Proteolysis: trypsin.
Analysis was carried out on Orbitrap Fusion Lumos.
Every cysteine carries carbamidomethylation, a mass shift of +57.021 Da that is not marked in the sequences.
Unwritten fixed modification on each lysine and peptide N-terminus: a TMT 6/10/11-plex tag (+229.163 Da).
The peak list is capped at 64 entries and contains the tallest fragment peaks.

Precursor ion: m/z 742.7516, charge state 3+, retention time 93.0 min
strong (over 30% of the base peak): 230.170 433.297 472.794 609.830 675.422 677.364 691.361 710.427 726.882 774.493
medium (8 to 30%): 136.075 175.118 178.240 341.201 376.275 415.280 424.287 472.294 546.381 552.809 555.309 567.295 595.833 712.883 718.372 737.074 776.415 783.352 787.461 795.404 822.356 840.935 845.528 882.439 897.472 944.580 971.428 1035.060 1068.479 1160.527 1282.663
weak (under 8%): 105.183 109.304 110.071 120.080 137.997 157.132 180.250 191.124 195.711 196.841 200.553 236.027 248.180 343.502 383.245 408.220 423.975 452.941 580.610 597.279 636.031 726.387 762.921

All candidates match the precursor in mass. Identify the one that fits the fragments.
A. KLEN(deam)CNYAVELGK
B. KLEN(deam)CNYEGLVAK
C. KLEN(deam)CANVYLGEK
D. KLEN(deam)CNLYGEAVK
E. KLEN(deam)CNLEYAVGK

It is A, KLEN(deam)CNYAVELGK. Looking at matched b and y ions, we get 17 for A, 11 for B, 8 for C, 11 for D and 9 for E.

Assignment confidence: 98%
Peak identities: 136.075 is immonium Y, 230.170 is cleaved tag, 376.275 is y1, 415.280 is b3^2, 433.297 is y2, 472.794 is b4^2, 546.381 is y3, 552.809 is b5^2, 609.830 is b6^2, 675.422 is y4, 691.361 is b7^2, 718.372 is b8-NH3^2, 726.882 is b8^2, 737.074 is precursor-NH3^3, 774.493 is y5, 776.415 is b9^2, 840.935 is b10^2, 845.528 is y6, 897.472 is b11^2, 944.580 is b4, 1282.663 is y9